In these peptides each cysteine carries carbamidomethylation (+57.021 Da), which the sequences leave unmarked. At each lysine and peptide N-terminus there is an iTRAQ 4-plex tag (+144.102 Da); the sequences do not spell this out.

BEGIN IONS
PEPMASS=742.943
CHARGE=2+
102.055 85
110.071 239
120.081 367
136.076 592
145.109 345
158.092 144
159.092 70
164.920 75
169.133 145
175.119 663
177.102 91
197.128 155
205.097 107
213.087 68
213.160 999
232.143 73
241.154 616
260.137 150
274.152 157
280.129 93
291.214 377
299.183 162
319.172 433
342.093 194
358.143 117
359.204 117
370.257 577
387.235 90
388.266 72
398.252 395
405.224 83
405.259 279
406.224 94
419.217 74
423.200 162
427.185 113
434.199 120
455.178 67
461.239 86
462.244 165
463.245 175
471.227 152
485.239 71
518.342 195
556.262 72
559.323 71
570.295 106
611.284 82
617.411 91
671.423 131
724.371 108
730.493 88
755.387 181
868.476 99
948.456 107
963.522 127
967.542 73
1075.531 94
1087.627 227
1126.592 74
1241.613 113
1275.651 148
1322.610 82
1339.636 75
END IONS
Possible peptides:
* PGVPMEIVLNK, 0.99
Modified residues: only the fixed ones | Chemical formula: C62[13C]6H117N15[15N]2O17S | Monoisotopic mass: 1483.8676 Da | Bonds covered: 7 of 10 | Protein: Hypoxia up-regulated protein 1 (Hyou1, Q9JKR6) | Protein positions: 52-62 | Protein's organism: Mus musculus | Measured neutral mass: 1483.871 Da | Stretches of unproven order: P1-G2, P4-E6
Annotation:
291.214 y_1
405.259 y_2
518.342 y_3
617.411 y_4
730.493 y_5
1087.627 y_8
299.183 b_2
398.252 b_3
755.387 b_6
868.476 b_7
967.542 b_8
370.257 a_3
358.143 internal-PME
471.227 internal-PMEI
570.295 internal-PMEIV
102.055 imm. E
145.109 tag ion

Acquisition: The specimen is from Mus musculus. Sample conditions: material: sperm; itraq mix: Cmtm4 knockout and wild type. The digestion used trypsin. Run on Q Exactive.